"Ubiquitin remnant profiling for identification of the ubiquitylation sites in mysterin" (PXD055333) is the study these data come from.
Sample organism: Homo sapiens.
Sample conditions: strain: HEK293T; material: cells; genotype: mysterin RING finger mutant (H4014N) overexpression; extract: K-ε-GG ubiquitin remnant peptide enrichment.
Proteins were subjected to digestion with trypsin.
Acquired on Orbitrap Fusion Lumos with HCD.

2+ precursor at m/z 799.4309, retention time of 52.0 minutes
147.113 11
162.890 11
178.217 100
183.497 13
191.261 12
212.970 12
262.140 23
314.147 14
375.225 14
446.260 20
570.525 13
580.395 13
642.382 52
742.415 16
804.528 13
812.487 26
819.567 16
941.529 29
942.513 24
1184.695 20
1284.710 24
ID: ANQTK[+114.0429]EGLPVALDK 99%
PTMs: a diglycine remnant of ubiquitin on K5; Elemental formula: C68H116N20O24; Calculated mass: 1596.8471 Da; Matched intensity: 45%; Species: Homo sapiens; Order taken from the database: A1-Q3, T4-K5, G7-L8, P9-V10
Fragment matches: 147.113 = y1; 262.140 = y2; 375.225 = y3; 446.260 = y4; 642.382 = y6; 812.487 = y8; 941.529 = y9; 1284.710 = y11; 314.147 = b3